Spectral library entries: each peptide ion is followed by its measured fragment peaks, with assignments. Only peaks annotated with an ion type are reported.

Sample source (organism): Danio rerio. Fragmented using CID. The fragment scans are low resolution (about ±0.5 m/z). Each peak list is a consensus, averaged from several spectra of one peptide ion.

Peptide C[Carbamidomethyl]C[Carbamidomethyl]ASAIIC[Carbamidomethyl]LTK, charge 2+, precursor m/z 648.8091
392.20 18 "b3"
521.20 34 "y4"
634.40 39 "y5"
639.80 100 "parent-H2O++"
747.60 33 "y6"
776.40 10 "b7"
818.60 28 "y7"
905.60 57 "y8"
906.40 28 "y8 isotope"
976.60 45 "y9"
Confidence: firm

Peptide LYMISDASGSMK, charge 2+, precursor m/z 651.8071
249.20 22 "a2"
277.20 23 "b2"
408.20 29 "b3"
409.20 10 "b3 isotope"
422.20 13 "y4"
493.40 15 "a4"
509.40 12 "y5"
513.80 10 "y10++"
521.40 15 "b4"
580.40 15 "y6"
642.80 20 "parent-H2O++"
695.40 27 "y7"
696.40 10 "y7 isotope"
782.40 100 "y8"
783.40 38 "y8 isotope"
895.60 42 "y9"
896.60 20 "y9 isotope"
1026.60 55 "y10"
1027.60 40 "y10 isotope"
Confidence: firm

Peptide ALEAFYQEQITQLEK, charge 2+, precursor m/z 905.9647
389.20 34 "y3"
517.20 61 "y4"
618.40 100 "y5"
823.40 54 "b7"
859.60 35 "y7"
897.40 67 "parent-H2O++"
988.60 45 "y8"
1116.60 46 "y9"
1193.60 72 "b10"
1194.60 45 "b10 isotope"
1279.60 59 "y10"
1294.60 57 "b11"
1422.60 59 "b12"
1423.60 38 "b12 isotope"
1535.80 35 "b13"
1665.00 38 "b14"
Confidence: firm